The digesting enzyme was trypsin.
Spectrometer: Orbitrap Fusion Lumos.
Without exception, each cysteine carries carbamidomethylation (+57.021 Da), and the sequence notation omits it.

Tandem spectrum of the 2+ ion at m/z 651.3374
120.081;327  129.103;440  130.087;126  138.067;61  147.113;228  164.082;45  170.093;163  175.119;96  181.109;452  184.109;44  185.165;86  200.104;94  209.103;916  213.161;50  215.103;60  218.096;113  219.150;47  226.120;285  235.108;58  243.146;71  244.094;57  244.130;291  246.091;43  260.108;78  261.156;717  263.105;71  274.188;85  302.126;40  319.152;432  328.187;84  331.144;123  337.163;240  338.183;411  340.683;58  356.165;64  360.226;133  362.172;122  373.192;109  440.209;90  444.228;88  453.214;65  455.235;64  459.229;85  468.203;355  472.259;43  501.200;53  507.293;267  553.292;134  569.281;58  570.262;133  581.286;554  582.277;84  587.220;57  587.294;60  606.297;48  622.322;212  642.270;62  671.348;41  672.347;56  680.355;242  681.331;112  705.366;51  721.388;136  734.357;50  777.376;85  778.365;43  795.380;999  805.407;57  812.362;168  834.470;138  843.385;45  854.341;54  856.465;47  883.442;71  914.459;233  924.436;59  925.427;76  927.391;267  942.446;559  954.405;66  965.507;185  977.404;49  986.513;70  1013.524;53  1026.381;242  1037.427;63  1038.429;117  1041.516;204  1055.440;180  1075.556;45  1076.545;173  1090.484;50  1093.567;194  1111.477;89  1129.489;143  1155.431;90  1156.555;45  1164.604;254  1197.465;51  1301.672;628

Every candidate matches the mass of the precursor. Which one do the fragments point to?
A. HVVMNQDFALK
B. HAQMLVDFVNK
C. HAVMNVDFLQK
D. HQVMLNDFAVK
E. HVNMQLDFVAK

(B)

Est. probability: 0.99
Ion assignments:
147.113	y1
261.156	y2
360.226	y3
507.293	y4
622.322	y5
721.388	y6
834.470	y7
965.507	y8
1093.567	y9
1164.604	y10
209.103	b2
337.163	b3
468.203	b4
581.286	b5
680.355	b6
340.683	b6^2
795.380	b7
942.446	b8
1041.516	b9
129.103	y1-18
130.087	y1-17
243.146	y2-18
244.130	y2-17
1075.556	y9-18
1076.545	y9-17
319.152	b3-18
777.376	b7-18
778.365	b7-17
924.436	b8-18
925.427	b8-17
569.281	b10-18^2
181.109	a2
440.209	a4
553.292	a5
914.459	a8
1013.524	a9
1301.672	p
185.165	int LV-28
200.104	int AQ
213.161	int LV
215.103	int VD
235.108	int DF-28
260.108	int QM
263.105	int DF
328.187	int LVD
331.144	int AQM
362.172	int VDF
373.192	int QML
444.228	int AQML
459.229	int MLVD
472.259	int QMLV
120.081	immonium F